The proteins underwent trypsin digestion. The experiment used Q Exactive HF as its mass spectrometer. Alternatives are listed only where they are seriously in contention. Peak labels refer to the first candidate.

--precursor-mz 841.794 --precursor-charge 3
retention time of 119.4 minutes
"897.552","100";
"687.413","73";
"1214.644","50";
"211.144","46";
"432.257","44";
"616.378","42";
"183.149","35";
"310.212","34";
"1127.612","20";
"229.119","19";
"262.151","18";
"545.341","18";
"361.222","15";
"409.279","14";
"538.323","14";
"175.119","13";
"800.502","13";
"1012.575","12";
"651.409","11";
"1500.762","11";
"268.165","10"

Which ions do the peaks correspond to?
175.119 (y1 +R) | 262.151 (y2 +S) | 361.222 (y3 +V) | 432.257 (y4 +A) | 545.341 (y5 +L) | 616.378 (y6 +A) | 687.413 (y7 +A) | 800.502 (y8 +I) | 897.552 (y9 +P) | 1012.575 (y10 +D) | 1127.612 (y11 +D) | 1214.644 (y12 +S) | 1500.762 (y15 +TNA) | 229.119 (b2 +LD) | 651.409 (b6) | 183.149 (int LP-CO) | 211.144 (int LP) | 310.212 (int PLV) | 409.279 (int PLVV)

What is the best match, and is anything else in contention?
LDLPLVVATTTNASDDPIAALAVSR [99%]

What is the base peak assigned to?
m/z 897.552 corresponds to y9, i.e. the last 9 residues (PIAALAVSR), charge 1+.

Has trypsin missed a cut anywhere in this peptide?
Zero.

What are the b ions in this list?
b2 and b6.

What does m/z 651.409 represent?
Peak m/z 651.409 -> b6: the first 6 residues (LDLPLV), charge 1+.